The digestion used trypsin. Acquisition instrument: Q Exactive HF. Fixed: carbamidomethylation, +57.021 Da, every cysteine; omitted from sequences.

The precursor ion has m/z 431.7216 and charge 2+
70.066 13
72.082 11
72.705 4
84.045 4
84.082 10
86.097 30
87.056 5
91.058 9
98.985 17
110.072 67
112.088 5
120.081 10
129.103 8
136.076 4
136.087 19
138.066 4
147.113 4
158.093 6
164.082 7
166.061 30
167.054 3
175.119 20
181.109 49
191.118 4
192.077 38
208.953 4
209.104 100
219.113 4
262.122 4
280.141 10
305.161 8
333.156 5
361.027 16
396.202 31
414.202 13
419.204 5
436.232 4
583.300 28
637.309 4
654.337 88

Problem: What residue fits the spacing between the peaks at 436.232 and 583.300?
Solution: The residue mass of phenylalanine (F) is 147.068, which matches the gap of 147.068.

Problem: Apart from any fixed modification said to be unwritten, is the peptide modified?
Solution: Nope.

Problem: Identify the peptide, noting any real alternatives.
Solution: AHAFNFR (0.99)

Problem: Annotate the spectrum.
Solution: y1+ at 175.119, y3+ at 436.232, y4+ at 583.300, y5+ at 654.337, y6++ at 396.202, b2+ at 209.104, b3+ at 280.141, y1-NH3+ at 158.093, y2-NH3+ at 305.161, y3-NH3+ at 419.204, y5-NH3+ at 637.309, b5-H2O++ at 262.122, a2+ at 181.109, internal AF-CO at 191.118, internal AF at 219.113, internal AFN at 333.156, immonium N at 87.056, immonium H at 110.072, immonium R-NH3 at 112.088, immonium F at 120.081

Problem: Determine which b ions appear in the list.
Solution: b2 and b3.